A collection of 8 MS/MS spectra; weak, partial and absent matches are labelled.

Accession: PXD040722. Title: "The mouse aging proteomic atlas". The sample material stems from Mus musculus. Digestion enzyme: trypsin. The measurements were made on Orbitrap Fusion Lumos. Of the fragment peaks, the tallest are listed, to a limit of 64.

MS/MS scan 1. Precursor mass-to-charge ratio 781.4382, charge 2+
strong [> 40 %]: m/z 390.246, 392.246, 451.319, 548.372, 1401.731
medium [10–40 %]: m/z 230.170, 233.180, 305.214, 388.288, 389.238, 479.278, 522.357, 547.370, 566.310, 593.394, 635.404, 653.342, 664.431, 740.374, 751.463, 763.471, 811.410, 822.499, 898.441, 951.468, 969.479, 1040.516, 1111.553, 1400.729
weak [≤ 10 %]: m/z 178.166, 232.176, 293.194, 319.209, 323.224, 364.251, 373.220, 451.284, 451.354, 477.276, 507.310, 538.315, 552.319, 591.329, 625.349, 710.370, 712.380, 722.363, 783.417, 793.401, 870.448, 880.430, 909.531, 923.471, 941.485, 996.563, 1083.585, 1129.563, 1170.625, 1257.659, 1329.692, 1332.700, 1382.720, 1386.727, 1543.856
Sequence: [TMTpro]-SSSSSASAAAK[TMTpro]
Chance of being right: 0.99
Calculated monoisotopic mass: 1560.8604 Da
Protein's organism: Mus musculus
Order not fixed by the main ion series: none
Peaks accounted for: 392.25 -> b1; 451.32 -> y1; 1040.52 -> b9; 522.36 -> y2; 898.44 -> b7; 969.48 -> b8; 305.21 -> tag ion; 593.39 -> y3; 1111.55 -> b10; 740.37 -> b5; 751.46 -> y5; 811.41 -> b6; 664.43 -> y4; 653.34 -> b4; 566.31 -> b3; 479.28 -> b2; 951.47 -> b8-H2O; 822.50 -> y6; 364.25 -> a1; 880.43 -> b7-H2O; 1170.63 -> y10; 909.53 -> y7; 996.56 -> y8; 783.42 -> a6; 722.36 -> b5-H2O; 870.45 -> a7; 941.49 -> a8; 712.38 -> a5; 625.35 -> a4; 793.40 -> b6-H2O; 538.32 -> a3; 451.28 -> a2

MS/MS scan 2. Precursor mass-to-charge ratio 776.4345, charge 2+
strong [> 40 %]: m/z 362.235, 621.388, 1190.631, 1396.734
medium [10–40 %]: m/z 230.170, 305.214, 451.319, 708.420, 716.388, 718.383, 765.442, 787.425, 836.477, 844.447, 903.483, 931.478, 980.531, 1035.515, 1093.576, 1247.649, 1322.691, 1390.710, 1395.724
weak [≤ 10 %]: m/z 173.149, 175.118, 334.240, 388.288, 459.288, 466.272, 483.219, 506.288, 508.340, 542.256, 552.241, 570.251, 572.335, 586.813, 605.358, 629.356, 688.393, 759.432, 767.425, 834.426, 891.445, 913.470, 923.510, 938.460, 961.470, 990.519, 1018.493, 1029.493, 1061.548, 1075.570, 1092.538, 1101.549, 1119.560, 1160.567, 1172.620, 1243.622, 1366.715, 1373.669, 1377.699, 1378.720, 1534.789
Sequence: [TMTpro]-GPP[Oxidation]GSAGSP[Oxidation]GK[TMTpro]
Chance of being right: 0.90
Calculated monoisotopic mass: 1550.8550 Da
Protein's organism: Mus musculus
Order not fixed by the main ion series: none
Peaks accounted for: 1190.63 -> y10; 621.39 -> y3; 362.24 -> b1; 931.48 -> b8; 1093.58 -> y9; 765.44 -> y5; 305.21 -> tag ion; 716.39 -> b5; 787.43 -> b6; 836.48 -> y6; 708.42 -> y4; 844.45 -> b7; 451.32 -> y1; 903.48 -> a8; 980.53 -> y8; 923.51 -> y7; 629.36 -> b4; 913.47 -> b8-H2O; 767.43 -> p-H2O 2+; 1172.62 -> y10-H2O; 334.24 -> a1; 459.29 -> b2; 1101.55 -> b10; 688.39 -> a5; 759.43 -> a6; 508.34 -> y2; 483.22 -> PP[Oxidation]GSAG internal; 586.81 -> y10-H2O 2+; 572.34 -> b3; 1075.57 -> y9-H2O

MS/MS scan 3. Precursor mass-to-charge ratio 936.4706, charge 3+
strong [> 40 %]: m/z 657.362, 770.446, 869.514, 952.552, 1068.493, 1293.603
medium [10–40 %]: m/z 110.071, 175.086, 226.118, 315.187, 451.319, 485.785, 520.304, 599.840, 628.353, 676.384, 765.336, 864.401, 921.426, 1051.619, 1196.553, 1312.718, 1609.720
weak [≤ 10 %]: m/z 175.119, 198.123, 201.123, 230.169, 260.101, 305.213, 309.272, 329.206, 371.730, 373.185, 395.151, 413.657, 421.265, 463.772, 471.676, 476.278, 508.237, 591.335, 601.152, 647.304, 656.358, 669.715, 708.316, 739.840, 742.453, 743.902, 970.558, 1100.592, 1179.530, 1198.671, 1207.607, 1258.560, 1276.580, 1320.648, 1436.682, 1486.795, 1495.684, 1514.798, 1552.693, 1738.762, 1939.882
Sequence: [+304.2071]-TNHLVTVEGGW[+15.9949]PQFGVGAEIC[+45.9877]AR
Chance of being right: 0.40
Competing matches: another sequence or form 0.60
Peaks accounted for: 1293.60 -> y12; 952.55 -> b6-H2O; 770.45 -> b4; 657.36 -> b3; 869.51 -> b5; 1068.49 -> y10; 1312.72 -> b10; 921.43 -> y9; 765.34 -> y7; 520.30 -> b2; 226.12 -> PQ internal; 485.79 -> b6 2+; 110.07 -> H immonium; 628.35 -> b9 2+; 599.84 -> b8 2+; 1609.72 -> y15; 1051.62 -> b7-H2O; 1196.55 -> y11; 864.40 -> y8; 970.56 -> b6; 1738.76 -> y16; 175.12 -> y1; 508.24 -> y4; 1179.53 -> y11-NH3; 1276.58 -> y12-NH3; 1514.80 -> b11; 1198.67 -> b8; 305.21 -> tag ion; 1495.68 -> y13; 1486.80 -> a11; 1552.69 -> y14; 373.19 -> PQF internal; 742.45 -> a4; 395.15 -> y3; 708.32 -> y6; 647.30 -> y12 2+; 260.10 -> GW[+15.9949] internal; 201.12 -> VT internal; 198.12 -> PQ-CO internal

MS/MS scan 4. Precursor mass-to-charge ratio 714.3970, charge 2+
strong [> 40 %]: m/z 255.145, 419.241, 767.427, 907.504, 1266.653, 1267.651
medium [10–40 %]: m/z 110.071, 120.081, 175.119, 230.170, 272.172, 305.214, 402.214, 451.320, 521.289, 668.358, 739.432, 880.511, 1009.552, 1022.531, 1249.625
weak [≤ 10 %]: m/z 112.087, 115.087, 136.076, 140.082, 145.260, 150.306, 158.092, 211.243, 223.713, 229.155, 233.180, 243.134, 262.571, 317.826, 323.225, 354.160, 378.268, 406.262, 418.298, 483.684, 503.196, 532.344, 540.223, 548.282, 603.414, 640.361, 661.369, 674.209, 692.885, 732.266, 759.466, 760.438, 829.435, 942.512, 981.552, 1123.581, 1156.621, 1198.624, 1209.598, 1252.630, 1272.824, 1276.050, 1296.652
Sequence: [TMTpro]-TDFVLEFPR
Chance of being right: 0.99
Calculated monoisotopic mass: 1426.7781 Da
Order not fixed by the main ion series: none
Peaks accounted for: 907.50 -> y7; 419.24 -> y3; 767.43 -> b4; 255.15 -> y2-NH3; 521.29 -> b2; 1009.55 -> b6; 272.17 -> y2; 668.36 -> b3; 175.12 -> y1; 880.51 -> b5; 120.08 -> F immonium; 305.21 -> tag ion; 1022.53 -> y8; 402.21 -> y3-NH3; 739.43 -> a4; 243.13 -> LE internal; 406.26 -> b1; 661.37 -> y5; 548.28 -> y4; 760.44 -> y6; 981.55 -> a6; 158.09 -> y1-NH3; 1156.62 -> b7; 378.27 -> a1; 112.09 -> R-NH3 immonium; 640.36 -> a3

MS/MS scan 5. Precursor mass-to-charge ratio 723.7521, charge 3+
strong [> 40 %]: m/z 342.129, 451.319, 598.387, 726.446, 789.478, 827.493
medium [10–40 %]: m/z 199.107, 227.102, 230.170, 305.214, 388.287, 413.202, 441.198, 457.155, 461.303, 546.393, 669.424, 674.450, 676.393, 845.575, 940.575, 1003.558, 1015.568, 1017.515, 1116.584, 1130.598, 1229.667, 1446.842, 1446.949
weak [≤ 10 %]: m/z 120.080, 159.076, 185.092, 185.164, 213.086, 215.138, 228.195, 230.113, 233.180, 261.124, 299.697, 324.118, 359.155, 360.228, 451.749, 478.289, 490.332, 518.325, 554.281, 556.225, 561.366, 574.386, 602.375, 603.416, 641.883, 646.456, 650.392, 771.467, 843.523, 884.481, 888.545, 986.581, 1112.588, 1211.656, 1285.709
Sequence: LK[TMTpro]GADPEDVITGAFK[TMTpro]
Chance of being right: 0.99
Calculated monoisotopic mass: 2168.2338 Da
Order not fixed by the main ion series: L1-K2, P6-E7
Peaks accounted for: 342.13 -> DPE internal; 789.48 -> b5; 827.49 -> y5; 451.32 -> y1; 726.45 -> y4; 598.39 -> y2; 676.39 -> K[TMTpro]GAD internal; 1130.60 -> b8; 669.42 -> y3; 227.10 -> PE internal; 1229.67 -> b9; 940.58 -> y6; 305.21 -> tag ion; 441.20 -> PEDV internal; 546.39 -> b2; 457.16 -> DPED internal; 674.45 -> b4; 199.11 -> PE-CO internal; 1015.57 -> b7; 771.47 -> b5-H2O; 646.46 -> a4; 1211.66 -> b9-H2O; 299.70 -> y2 2+; 561.37 -> K[TMTpro]GA internal; 324.12 -> DPE-H2O internal; 554.28 -> PEDVI internal; 490.33 -> K[TMTpro]G internal; 230.11 -> TGA internal; 215.14 -> IT internal; 603.42 -> b3; 159.08 -> TG internal; 120.08 -> F immonium; 1112.59 -> b8-H2O; 213.09 -> DP internal; 185.09 -> DP-CO internal

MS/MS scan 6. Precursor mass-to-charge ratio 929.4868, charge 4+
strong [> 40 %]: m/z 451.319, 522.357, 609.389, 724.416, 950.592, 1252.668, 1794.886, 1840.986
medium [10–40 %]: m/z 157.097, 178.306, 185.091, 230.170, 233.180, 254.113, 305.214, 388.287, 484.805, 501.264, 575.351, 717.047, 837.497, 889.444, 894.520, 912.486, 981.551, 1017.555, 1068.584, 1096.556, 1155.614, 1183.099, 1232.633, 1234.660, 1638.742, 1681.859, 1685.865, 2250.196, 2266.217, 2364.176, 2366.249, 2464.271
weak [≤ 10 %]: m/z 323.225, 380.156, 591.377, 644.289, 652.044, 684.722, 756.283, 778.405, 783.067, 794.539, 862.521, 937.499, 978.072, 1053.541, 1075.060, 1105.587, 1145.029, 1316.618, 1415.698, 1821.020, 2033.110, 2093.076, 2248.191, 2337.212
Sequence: [TMTpro]-GK[TMTpro]SS[Phospho]PK[TMTpro]ENPDDSEVPSSSGIDSAK[TMTpro]
Chance of being right: 0.55
Competing matches: [TMTpro]-GK[TMTpro]SSPK[TMTpro]ENPDDS[Phospho]EVPSSSGIDSAK[TMTpro] 0.20; [TMTpro]-GK[TMTpro]S[Phospho]SPK[TMTpro]ENPDDSEVPSSSGIDSAK[TMTpro] 0.15
Protein's organism: Mus musculus
Peaks accounted for for the leading candidate: 724.42 -> y4; 451.32 -> y1; 609.39 -> y3; 950.59 -> b4-H3PO4; 522.36 -> y2; 1252.67 -> y10; 305.21 -> tag ion; 894.52 -> y6; 981.55 -> y7; 2266.22 -> b13-H3PO4; 1068.58 -> y8; 1155.61 -> y9; 837.50 -> y5; 1234.66 -> y10-H2O; 2364.18 -> b13; 157.10 -> PS-CO internal; 185.09 -> PS internal; 794.54 -> b2; 1821.02 -> b8; 591.38 -> y3-H2O

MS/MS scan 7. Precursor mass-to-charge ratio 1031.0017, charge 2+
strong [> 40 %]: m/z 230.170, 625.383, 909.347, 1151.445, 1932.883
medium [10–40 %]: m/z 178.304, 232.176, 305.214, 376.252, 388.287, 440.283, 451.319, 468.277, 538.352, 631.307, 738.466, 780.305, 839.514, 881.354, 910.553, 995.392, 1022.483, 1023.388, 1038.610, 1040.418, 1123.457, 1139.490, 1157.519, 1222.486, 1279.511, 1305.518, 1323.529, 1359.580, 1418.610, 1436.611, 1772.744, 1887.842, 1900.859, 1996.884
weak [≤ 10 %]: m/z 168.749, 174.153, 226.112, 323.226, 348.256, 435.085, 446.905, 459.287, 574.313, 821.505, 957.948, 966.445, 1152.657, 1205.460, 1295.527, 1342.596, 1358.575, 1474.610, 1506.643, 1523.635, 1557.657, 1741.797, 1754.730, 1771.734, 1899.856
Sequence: [+304.2071]-YM[+31.9898]C[+45.9877]ENQATISSK[+304.2071]
Chance of being right: 0.40
Competing matches: another sequence or form 0.60
Peaks accounted for: 625.38 -> y3; 1151.45 -> b6; 909.35 -> b4; 538.35 -> y2; 1222.49 -> b7; 468.28 -> b1; 839.51 -> y5; 1323.53 -> b8; 305.21 -> tag ion; 1023.39 -> b5; 451.32 -> y1; 631.31 -> b2; 738.47 -> y4; 910.55 -> y6; 1305.52 -> b8-H2O; 1123.46 -> a6; 1418.61 -> b9-H2O; 1022.48 -> p-NH3 2+; 440.28 -> a1; 881.35 -> a4; 780.31 -> b3; 1436.61 -> b9; 995.39 -> a5; 1038.61 -> y7; 1523.64 -> b10; 1205.46 -> b7-NH3; 821.51 -> y5-H2O; 1152.66 -> y8

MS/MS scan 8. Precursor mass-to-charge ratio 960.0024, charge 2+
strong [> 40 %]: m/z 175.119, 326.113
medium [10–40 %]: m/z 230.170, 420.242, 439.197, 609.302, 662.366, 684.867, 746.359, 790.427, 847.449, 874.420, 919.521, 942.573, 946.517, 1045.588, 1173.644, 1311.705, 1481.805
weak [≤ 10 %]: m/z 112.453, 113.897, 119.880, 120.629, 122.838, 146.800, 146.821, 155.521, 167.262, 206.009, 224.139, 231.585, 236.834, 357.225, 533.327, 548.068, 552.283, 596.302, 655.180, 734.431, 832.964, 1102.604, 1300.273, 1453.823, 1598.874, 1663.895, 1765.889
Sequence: [+304.2071]-DLEQGVVGAHGLLC[+47.9847]R
Chance of being right: 0.40
Competing matches: another sequence or form 0.60
Peaks accounted for: 175.12 -> y1; 326.11 -> y2; 439.20 -> y3; 609.30 -> y5; 746.36 -> y6; 946.52 -> b6; 420.24 -> b1; 1045.59 -> b7; 847.45 -> b5; 1173.64 -> b9; 790.43 -> b4; 662.37 -> b3; 874.42 -> y8; 1102.60 -> b8; 533.33 -> b2; 552.28 -> y4